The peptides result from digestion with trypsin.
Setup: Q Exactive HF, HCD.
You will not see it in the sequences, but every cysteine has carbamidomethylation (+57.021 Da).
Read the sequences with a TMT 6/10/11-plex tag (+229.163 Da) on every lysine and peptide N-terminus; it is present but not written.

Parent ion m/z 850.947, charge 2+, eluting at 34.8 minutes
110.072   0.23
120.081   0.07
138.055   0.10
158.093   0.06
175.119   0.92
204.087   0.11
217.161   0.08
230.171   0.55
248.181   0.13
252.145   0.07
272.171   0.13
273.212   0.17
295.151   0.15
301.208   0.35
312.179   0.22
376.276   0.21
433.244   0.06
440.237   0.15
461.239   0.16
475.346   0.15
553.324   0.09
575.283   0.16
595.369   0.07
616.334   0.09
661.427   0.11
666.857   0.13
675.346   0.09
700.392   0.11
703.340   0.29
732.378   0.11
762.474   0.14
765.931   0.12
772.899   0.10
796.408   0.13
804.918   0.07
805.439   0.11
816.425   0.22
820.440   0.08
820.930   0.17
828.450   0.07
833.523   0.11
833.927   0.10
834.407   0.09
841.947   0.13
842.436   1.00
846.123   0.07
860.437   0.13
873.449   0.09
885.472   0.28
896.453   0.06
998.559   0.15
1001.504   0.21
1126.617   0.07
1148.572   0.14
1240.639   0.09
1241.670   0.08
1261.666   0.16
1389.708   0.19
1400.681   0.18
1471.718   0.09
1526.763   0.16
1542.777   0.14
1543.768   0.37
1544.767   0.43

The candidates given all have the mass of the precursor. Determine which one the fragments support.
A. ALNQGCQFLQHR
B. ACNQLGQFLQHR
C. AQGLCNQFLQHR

Chosen: B (ACNQLGQFLQHR). A count of matched b and y ions gives 14 for A, 21 for B and 14 for C.

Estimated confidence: 99%
What each peak is: y1 (175.119) | y2 (312.179) | y3 (440.237) | y4 (553.324) | y5 (700.392) | y6 (828.450) | y7 (885.472) | y8 (998.559) | y9 (1126.617) | y11 (1400.681) | b1 (301.208) | b2 (461.239) | b3 (575.283) | b4 (703.340) | b5 (816.425) | b6 (873.449) | b7 (1001.504) | b8 (1148.572) | b9 (1261.666) | b10 (1389.708) | b11 (1526.763) | y1-17 (158.093) | y2-17 (295.151) | a1 (273.212) | a2 (433.244) | a4 (675.346) | precursor-18(2+) (841.947) | precursor-17(2+) (842.436) | imm H (110.072) | imm F (120.081) | whole tag (230.171)